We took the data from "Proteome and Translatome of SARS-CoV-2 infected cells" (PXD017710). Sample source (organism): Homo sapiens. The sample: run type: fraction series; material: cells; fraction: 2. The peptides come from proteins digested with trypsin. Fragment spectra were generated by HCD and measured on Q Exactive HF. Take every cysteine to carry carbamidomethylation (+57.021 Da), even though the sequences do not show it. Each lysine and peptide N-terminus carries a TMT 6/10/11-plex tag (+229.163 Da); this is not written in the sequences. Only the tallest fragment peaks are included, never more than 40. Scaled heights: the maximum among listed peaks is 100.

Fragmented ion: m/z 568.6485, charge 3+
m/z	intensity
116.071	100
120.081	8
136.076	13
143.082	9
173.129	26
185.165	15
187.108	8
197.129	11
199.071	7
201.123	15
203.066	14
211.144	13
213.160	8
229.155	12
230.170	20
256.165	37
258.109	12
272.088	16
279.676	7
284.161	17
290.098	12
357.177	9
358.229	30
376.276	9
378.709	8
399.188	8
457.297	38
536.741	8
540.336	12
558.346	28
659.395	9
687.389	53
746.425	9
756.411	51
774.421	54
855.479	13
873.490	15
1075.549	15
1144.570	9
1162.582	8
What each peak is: 116.071 is y1; 229.155 is y2; 358.229 is b1; 457.297 is b2; 558.346 is b3; 687.389 is b4; 774.421 is b5; 873.490 is b6; 1075.549 is b8; 1162.582 is b9; 211.144 is y2-H2O; 540.336 is b3-H2O; 756.411 is b5-H2O; 855.479 is b6-H2O; 1144.570 is b9-H2O; 659.395 is a4; 746.425 is a5; 173.129 is internal VT-CO; 185.165 is internal VL-CO; 187.108 is internal SV; 201.123 is internal VT; 203.066 is internal SD; 213.160 is internal VL; 272.088 is internal SDS-H2O; 290.098 is internal SDS; 230.170 is whole tag
Sequence: QVTESVSDSITVLP (0.99)
Calculated mass: 1702.9192 Da; Error: +2.6 ppm; Intensity explained: 79%; Bonds covered: 10 of 13; Protein: Protein CutA (CUTA, O60888); Precursor neutral mass: 1702.924 Da